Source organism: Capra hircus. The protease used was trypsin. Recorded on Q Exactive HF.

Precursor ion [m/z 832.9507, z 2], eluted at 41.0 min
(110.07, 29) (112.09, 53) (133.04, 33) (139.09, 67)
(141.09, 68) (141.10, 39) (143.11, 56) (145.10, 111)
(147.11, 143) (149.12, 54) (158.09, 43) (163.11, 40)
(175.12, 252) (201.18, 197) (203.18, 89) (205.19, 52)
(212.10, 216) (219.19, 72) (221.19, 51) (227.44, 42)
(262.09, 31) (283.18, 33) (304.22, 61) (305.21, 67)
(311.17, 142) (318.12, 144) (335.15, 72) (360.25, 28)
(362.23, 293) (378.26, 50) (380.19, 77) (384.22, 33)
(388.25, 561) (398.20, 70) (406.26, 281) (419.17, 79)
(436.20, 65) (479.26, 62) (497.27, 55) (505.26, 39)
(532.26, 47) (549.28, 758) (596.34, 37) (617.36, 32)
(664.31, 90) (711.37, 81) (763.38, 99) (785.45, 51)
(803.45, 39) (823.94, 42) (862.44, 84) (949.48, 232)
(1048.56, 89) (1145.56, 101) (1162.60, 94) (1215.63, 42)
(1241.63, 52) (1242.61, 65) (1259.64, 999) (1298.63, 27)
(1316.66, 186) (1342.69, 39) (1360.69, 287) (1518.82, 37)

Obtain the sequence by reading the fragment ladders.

The precursor sits at m/z 832.9507 with charge 2+, so the neutral mass is 1663.887 Da.

y series read C-terminus first; origin at water plus a proton (19.018):
y1 175.12: +156.10 = R
y2 335.15: +160.03 = C(+57.02)
y3 436.20: +101.05 = T
y4 549.28: +113.08 = L/I
y5 664.31: +115.03 = D
y6 763.38: +99.07 = V
y7 862.44: +99.06 = V
y8 949.48: +87.04 = S
y9 1048.56: +99.08 = V
y10 1162.60: +114.04 = N
y11 1259.64: +97.04 = P
MH+ exceeds the last y ion by 405.25, corresponding to T with the terminal +304.21

The b series goes from the N-terminus, and its starting value is a proton (1.007):
b1 406.26: +405.25 = T with the terminal +304.21
b3 617.36: +211.10 = a gap, perhaps N + P
b ion 803.45: +186.09 = a gap, perhaps W, or S + V

Spectrum assigned to [iTRAQ8plex]-TPNVSVVDLTC[Carbamidomethyl]R (calc. 1663.887 Da). The ladders do not distinguish L from I.

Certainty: near certain
Fragment assignments:
y1	175.12
y2	335.15
y3	436.20
y4	549.28
y5	664.31
y6	763.38
y7	862.44
y8	949.48
y9	1048.56
y10	1162.60
y11	1259.64
b1	406.26
b3	617.36
b5	803.45
y1-NH3	158.09
y2-NH3	318.12
y3-NH3	419.17
y4-NH3	532.26
y10-NH3	1145.56
y11-H2O	1241.63
y11-NH3	1242.61
b5-H2O	785.45
a1	378.26
p-H2O++	823.94
int PN	212.10
int TC[Carbamidomethyl]	262.09
int PNV	311.17
int PNVS	398.20
int PNVSV	497.27
int PNVSVV	596.34
immonium R-NH3	112.09
immonium C(cam)	133.04